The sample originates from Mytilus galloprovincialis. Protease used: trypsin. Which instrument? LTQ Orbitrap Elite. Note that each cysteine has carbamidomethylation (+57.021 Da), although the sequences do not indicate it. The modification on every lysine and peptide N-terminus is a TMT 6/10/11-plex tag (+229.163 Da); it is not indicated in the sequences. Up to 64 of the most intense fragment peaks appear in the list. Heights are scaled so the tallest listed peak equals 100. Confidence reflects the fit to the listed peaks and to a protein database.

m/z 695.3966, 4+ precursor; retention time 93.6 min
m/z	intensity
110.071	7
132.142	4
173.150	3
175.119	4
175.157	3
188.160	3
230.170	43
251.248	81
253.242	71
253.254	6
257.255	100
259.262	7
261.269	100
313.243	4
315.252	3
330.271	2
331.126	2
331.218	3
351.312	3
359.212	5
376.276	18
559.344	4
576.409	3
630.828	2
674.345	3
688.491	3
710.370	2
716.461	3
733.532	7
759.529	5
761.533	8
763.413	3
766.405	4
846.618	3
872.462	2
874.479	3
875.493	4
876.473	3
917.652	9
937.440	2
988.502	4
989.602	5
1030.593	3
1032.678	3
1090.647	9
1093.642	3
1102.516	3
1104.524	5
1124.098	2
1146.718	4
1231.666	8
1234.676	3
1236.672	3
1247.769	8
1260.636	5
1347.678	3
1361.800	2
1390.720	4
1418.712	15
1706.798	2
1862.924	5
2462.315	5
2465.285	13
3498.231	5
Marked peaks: 230.17 [whole tag], 376.28 [y1], 1418.71 [b9], 917.65 [y4], 1247.77 [y7], 733.53 [y2], 359.21 [b1], 1260.64 [b7], 1390.72 [a9], 1146.72 [y6], 766.41 [b10^2], 331.22 [a1], 1347.68 [b8], 674.35 [b8^2], 1032.68 [y5], 1030.59 [b5], 716.46 [b2], 846.62 [y3], 630.83 [b7^2]
Candidate: EKQADDDSALTNDALKK, good, 90%
Modified residues: only the fixed ones
Organism: Mytilus galloprovincialis
Measured neutral mass: 2777.557 Da
Residues the ladder does not order: Q3-D5